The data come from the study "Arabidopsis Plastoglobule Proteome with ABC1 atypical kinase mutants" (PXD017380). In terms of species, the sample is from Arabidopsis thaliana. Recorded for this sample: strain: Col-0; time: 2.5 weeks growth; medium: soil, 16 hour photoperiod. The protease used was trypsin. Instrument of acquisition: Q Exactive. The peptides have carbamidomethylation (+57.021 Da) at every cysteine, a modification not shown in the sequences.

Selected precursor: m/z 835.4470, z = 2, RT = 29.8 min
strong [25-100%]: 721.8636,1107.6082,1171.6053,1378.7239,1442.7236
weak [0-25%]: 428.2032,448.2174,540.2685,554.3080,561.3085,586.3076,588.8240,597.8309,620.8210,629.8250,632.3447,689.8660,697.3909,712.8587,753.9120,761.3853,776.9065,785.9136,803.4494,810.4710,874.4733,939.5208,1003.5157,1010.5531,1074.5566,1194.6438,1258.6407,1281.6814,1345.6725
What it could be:
- VKPSSPAELEALM[Oxidation]GPK	95%
Chemical formula: C73H124N18O24S; Calculated monoisotopic mass: 1668.8757 Da; Cleavages seen: 11 of 15; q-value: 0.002; Order taken from the database: L12-K16
Interpreted peaks:
- 561.3085: y5
- 632.3447: y6 +A
- 761.3853: y7 +E
- 874.4733: y8 +L
- 1003.5157: y9 +E
- 1074.5566: y10 +A
- 1171.6053: y11 +P
- 586.3076: y11(2+)
- 1258.6407: y12 +S
- 629.8250: y12(2+)
- 1345.6725: y13 +S
- 1442.7236: y14 +P
- 721.8636: y14(2+)
- 785.9136: y15(2+) +K
- 697.3909: y7-64
- 810.4710: y8-64
- 939.5208: y9-64
- 1010.5531: y10-64
- 1107.6082: y11-64
- 554.3080: y11-64(2+)
- 1194.6438: y12-64
- 620.8210: y12-18(2+)
- 1281.6814: y13-64
- 1378.7239: y14-64
- 689.8660: y14-64(2+)
- 712.8587: y14-18(2+)
- 753.9120: y15-64(2+)
- 776.9065: y15-18(2+)
- 803.4494: p-64(2+)
- 540.2685: internal PAELE